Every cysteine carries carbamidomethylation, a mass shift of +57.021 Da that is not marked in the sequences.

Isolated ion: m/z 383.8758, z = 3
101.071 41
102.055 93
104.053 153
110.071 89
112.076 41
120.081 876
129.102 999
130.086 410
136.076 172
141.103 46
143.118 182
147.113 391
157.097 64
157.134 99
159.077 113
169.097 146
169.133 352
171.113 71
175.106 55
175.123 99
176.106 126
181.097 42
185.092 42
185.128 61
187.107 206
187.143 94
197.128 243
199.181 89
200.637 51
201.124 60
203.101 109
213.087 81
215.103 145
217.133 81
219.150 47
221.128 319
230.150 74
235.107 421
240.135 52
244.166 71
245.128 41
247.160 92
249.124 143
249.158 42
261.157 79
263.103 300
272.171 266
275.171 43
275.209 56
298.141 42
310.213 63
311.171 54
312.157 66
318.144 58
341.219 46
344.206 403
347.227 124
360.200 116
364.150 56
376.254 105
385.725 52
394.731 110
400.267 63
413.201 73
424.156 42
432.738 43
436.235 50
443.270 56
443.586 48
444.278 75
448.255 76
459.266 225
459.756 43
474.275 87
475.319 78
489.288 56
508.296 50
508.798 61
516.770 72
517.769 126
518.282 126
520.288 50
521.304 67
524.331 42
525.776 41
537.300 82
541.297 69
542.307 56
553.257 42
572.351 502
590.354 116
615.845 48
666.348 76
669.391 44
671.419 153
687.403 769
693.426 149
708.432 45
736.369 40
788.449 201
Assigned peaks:
y1 +K	147.113
y2 +K	275.209
y3 +T	376.254
y4 +V	475.319
y5 +D	590.354
y6 +P	687.403
y6++	344.206
y7 +T	788.449
y7++	394.731
y9++ +DF	525.776
b2 +VD	215.103
y1-H2O	129.102
y1-NH3	130.086
y6-H2O	669.391
y7-H2O++	385.725
y9-H2O++	516.770
a2	187.107
internal PDV	312.157
internal DFT	364.150
internal TPDV	413.201
internal PDVTK	541.297
immonium F	120.081
Candidate peptides:
  VDFTPDVTKK (prob. 99%)
Error: -1.9 ppm
Intensity explained: 40%
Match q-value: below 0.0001
Observed mass: 1148.606 Da

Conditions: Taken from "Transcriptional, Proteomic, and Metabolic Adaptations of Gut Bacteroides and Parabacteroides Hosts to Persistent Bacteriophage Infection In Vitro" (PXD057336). The proteins underwent trypsin digestion. The peptide ions were fragmented by HCD; the mass spectrometer was Orbitrap Exploris 480.